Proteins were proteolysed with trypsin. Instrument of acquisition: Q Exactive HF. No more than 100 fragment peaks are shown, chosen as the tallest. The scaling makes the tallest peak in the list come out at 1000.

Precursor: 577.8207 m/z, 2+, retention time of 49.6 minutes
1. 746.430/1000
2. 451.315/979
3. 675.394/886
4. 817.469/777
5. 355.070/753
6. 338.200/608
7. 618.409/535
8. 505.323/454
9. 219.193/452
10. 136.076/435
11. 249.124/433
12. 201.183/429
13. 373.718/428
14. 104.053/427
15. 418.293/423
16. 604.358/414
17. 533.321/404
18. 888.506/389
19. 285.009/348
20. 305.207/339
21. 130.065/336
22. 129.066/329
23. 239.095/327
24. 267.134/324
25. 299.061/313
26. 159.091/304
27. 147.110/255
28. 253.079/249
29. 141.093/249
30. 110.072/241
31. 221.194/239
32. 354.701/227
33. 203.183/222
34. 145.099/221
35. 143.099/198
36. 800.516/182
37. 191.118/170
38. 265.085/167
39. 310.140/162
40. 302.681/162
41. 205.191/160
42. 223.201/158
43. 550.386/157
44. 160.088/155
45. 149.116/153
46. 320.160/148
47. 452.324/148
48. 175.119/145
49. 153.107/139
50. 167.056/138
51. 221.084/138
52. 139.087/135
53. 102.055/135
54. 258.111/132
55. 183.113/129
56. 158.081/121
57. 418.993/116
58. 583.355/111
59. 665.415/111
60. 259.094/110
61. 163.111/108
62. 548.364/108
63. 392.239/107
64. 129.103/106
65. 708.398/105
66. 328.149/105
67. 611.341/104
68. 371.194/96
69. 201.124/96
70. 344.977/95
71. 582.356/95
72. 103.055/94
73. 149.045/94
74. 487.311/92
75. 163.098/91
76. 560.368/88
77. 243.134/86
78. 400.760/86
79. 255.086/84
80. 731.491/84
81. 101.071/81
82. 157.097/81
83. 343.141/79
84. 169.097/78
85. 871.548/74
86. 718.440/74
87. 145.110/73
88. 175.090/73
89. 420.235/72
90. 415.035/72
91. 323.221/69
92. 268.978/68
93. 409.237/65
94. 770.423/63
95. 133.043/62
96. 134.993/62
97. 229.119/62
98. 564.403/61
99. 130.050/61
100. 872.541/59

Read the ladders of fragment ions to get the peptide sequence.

The precursor at m/z 577.8207 with charge 2+ has a neutral mass of 1153.627 Da.

b series, N-terminal residue first, counted from a proton (1.007):
b1 418.293: +417.286 = L/I with the terminal +304.21
b2 533.321: +115.028 = D
b3 604.358: +71.037 = A
b4 675.394: +71.036 = A
b5 746.430: +71.036 = A
b6 817.469: +71.039 = A
b7 888.506: +71.037 = A
Last b ion to MH+ minus water: 248.12 = tentatively F + T, order unknown

So far the sequence reads [iTRAQ8plex]-LDAAAAA{248.12}, with masses in place of the unread parts. I and L are not distinguished.

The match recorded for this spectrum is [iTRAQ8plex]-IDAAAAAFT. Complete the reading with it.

The gap of 248.12 is FT, calculated 248.116.
The whole peptide comes to 1153.629 Da, against 1153.627 measured.

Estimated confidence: confident, 99%
Peak annotations:
| m/z | ion |
|---|---|
| 102.055 | y1-H2O |
| 249.124 | y2-H2O |
| 267.134 | y2 |
| 320.160 | y3-H2O |
| 418.293 | b1 |
| 505.323 | a2 |
| 533.321 | b2 |
| 604.358 | b3 |
| 675.394 | b4 |
| 718.440 | a5 |
| 746.430 | b5 |
| 817.469 | b6 |
| 888.506 | b7 |